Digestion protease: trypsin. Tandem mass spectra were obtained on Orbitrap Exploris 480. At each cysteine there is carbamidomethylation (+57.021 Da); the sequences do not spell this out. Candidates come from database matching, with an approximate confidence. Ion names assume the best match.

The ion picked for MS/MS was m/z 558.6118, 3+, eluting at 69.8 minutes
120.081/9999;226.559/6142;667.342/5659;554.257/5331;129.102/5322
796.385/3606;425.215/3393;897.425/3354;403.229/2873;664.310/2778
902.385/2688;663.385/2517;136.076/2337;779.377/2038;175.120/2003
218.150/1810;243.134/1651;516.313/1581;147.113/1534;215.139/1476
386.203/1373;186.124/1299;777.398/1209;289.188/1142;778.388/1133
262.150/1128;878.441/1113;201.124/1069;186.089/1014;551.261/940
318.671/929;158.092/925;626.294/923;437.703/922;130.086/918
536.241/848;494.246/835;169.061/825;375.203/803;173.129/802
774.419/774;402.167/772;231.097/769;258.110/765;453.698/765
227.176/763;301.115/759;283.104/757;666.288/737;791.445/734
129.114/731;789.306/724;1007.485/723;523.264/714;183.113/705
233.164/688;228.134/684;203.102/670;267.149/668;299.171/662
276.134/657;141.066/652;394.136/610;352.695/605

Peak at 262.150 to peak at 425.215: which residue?
The gap amounts to 163.065; the matching residue is tyrosine (Y) at residue mass 163.063.

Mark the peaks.
y1 +R (175.120); y2 +S (262.150); y3 +Y (425.215); y4 +E (554.257); y5 +L (667.342); y6 +E (796.385); y7 +T (897.425); b6 (664.310); b7 +L (777.398); b8 +T (878.441); b9 +E (1007.485); y1-NH3 (158.092); y4-H2O (536.241); b3-H2O(2+) (186.089); TE-CO internal (203.102); LT internal (215.139); TE internal (231.097); EL internal (243.134); EAG internal (258.110); AGF internal (276.134); KEAG internal (386.203); imm. F (120.081); imm. R (129.114); imm. Y (136.076)

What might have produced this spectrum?
MKEAGFLTELEYSR [very high, 98%]